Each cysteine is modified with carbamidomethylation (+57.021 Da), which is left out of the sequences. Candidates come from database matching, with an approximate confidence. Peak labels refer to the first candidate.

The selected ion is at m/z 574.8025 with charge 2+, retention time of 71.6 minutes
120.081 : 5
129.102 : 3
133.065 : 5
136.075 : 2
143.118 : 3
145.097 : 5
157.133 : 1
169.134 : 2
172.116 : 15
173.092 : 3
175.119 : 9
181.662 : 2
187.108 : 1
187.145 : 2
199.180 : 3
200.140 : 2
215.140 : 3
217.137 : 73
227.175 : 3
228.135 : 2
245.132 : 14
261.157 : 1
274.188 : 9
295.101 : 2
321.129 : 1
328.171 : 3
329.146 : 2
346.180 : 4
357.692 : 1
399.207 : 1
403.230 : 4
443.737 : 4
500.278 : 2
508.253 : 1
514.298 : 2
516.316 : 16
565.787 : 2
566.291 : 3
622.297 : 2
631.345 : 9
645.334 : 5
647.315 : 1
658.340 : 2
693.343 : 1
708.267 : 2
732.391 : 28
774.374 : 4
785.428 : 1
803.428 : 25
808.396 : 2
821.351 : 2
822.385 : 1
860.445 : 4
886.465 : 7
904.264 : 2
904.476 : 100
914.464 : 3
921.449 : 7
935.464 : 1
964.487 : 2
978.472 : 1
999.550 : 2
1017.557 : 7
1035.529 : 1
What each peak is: 145.10 int(TA-CO), 173.09 int(TA), 175.12 y1, 187.15 int(IT-CO), 215.14 int(IT), 217.14 a2, 245.13 b2, 274.19 y2, 328.17 b3-H2O, 346.18 b3, 357.69 y6-H2O^2, 399.21 b4-H2O, 403.23 y3, 443.74 y8-H2O^2, 500.28 y9-H2O^2, 516.32 y4, 566.29 precursor-NH3^2, 631.35 y5, 732.39 y6, 803.43 y7, 886.47 y8-H2O, 904.48 y8, 999.55 y9-H2O, 1017.56 y9
Peptide candidates:
* MITATDLEVR 0.99
Mods: none
Chemical formula: C48H85N13O17S
Theoretical neutral mass: 1147.5907 Da
Mass error: -0.2 ppm
Matched intensity: 76%

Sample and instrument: Source species: Mycobacterium tuberculosis H37Rv. The peptides result from digestion with trypsin. Instrument of acquisition: Orbitrap Eclipse.